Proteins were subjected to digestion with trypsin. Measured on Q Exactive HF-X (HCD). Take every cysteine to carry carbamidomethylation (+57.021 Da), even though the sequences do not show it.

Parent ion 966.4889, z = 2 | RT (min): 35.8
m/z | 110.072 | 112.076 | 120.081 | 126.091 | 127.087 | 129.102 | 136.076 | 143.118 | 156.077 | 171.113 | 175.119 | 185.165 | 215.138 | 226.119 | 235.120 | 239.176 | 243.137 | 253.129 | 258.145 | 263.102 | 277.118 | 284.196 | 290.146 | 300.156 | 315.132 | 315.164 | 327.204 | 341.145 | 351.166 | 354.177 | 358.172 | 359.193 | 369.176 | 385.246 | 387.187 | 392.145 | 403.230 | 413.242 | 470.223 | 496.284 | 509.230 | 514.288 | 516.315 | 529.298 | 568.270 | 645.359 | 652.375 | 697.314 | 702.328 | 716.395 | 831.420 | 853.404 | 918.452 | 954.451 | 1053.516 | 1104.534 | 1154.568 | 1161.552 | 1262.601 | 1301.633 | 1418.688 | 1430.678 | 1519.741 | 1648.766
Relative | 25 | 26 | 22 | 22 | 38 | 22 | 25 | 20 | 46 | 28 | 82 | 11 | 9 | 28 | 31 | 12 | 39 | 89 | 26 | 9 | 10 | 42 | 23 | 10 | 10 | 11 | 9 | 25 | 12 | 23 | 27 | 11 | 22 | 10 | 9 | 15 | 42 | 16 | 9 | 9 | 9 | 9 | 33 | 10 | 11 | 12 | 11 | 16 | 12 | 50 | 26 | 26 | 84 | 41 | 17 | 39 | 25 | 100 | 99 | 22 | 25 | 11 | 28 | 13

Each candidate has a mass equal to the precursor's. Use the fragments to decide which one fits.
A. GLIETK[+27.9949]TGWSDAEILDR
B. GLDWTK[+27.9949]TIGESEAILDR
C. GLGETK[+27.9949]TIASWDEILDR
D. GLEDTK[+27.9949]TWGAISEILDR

A fits best.

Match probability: 90%
Peak annotations:
| m/z | ion |
|---|---|
| 143.12 | a(2) |
| 171.11 | b(2) |
| 175.12 | y(1) |
| 258.15 | int(TK[+27.9949]) |
| 284.20 | b(3) |
| 290.15 | y(2) |
| 315.16 | int(K[+27.9949]TG) |
| 359.19 | int(TK[+27.9949]T) |
| 369.18 | int(ETK[+27.9949]-H2O) |
| 385.25 | a(4) |
| 387.19 | int(ETK[+27.9949]) |
| 403.23 | y(3) |
| 413.24 | b(4) |
| 514.29 | b(5) |
| 516.32 | y(4) |
| 645.36 | y(5) |
| 716.40 | y(6) |
| 831.42 | y(7) |
| 918.45 | y(8) |
| 1104.53 | y(9) |
| 1161.55 | y(10) |
| 1262.60 | y(11) |
| 1418.69 | y(12) |
| 1519.74 | y(13) |
| 1648.77 | y(14) |